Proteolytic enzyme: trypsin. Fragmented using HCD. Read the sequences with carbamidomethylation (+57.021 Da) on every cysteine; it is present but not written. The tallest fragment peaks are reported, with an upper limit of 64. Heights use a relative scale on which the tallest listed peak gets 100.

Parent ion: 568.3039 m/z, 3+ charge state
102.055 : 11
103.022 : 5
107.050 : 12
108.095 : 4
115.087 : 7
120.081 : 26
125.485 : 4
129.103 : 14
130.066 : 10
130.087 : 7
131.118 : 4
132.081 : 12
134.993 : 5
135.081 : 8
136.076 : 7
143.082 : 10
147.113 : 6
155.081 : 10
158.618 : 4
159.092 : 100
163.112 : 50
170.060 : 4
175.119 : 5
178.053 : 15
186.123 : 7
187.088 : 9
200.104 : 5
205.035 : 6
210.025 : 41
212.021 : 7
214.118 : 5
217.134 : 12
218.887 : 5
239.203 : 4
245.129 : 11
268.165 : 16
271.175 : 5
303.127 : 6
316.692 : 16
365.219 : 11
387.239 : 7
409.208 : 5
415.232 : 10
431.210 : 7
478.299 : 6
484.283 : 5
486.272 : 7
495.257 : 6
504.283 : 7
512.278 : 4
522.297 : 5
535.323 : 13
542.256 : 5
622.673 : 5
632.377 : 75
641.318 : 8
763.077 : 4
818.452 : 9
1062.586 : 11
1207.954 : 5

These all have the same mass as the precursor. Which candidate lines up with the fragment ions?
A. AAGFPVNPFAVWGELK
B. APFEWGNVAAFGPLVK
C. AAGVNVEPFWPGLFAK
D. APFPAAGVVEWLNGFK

C fits best. Matches among the b and y ions: 3 for A, 1 for B, 13 for C and 1 for D.

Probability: 99%
Explained peaks: 102.06 [immonium E], 115.09 [a2], 120.08 [immonium F], 129.10 [y1-H2O], 130.09 [y1-NH3], 143.08 [b2], 147.11 [y1], 155.08 [int PG], 159.09 [immonium W], 186.12 [int VN-CO], 200.10 [b3], 214.12 [int VN], 217.13 [int PF-CO], 245.13 [int PF], 268.17 [y5 2+], 316.69 [y6 2+], 365.22 [y3], 415.23 [int PGLF], 431.21 [int PFW], 478.30 [y4], 486.27 [int PGLFA], 495.26 [b6-NH3], 512.28 [b6], 535.32 [y5], 632.38 [y6], 641.32 [b7], 818.45 [y7], 1062.59 [y9]